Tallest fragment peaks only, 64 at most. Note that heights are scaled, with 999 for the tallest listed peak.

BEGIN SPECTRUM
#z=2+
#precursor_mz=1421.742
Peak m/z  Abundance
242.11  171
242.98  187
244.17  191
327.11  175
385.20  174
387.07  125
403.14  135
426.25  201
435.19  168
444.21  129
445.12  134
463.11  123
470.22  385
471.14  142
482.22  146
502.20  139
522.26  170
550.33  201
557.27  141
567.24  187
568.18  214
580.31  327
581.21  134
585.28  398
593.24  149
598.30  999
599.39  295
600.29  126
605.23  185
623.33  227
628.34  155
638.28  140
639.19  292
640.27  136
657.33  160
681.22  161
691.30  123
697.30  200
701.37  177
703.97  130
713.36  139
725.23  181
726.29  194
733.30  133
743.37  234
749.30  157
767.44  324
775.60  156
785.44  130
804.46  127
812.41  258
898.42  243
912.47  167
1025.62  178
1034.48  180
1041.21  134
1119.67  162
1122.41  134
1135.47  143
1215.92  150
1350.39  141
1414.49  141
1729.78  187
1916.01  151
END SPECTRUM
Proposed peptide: SALQNAASIAGMVLTTEC(cam)IVVDKPEPK
How sure: probable
Mods: carbamidomethylation on C18; Theoretical neutral mass: 2841.4616 Da; Intensity explained: 42%; Cleavages seen: 7 of 26; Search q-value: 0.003; Protein match: Chaperonin GroEL 2 (groEL2, Q10WQ4)
Labelled peaks:
244.17  y2 or a3
470.22  y4
471.14  y4 isotope
557.27  a6
567.24  b6-H2O
568.18  b6-NH3
580.31  y5-H2O
581.21  y5-H2O isotope
585.28  b6
598.30  y5
599.39  y5 isotope
628.34  a7
638.28  b7-H2O
639.19  b7-NH3
640.27  b7-NH3 isotope
713.36  y6
726.29  b8-NH3
743.37  b8
812.41  y7
1916.01  y17

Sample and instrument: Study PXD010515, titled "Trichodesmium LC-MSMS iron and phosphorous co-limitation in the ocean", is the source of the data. The material is from Trichodesmium erythraeum IMS101. Conditions of this sample: strain: IMS101. Proteins were digested with trypsin. Acquired on Orbitrap Fusion. Fragment masses are of low resolution, good to about 0.5 m/z.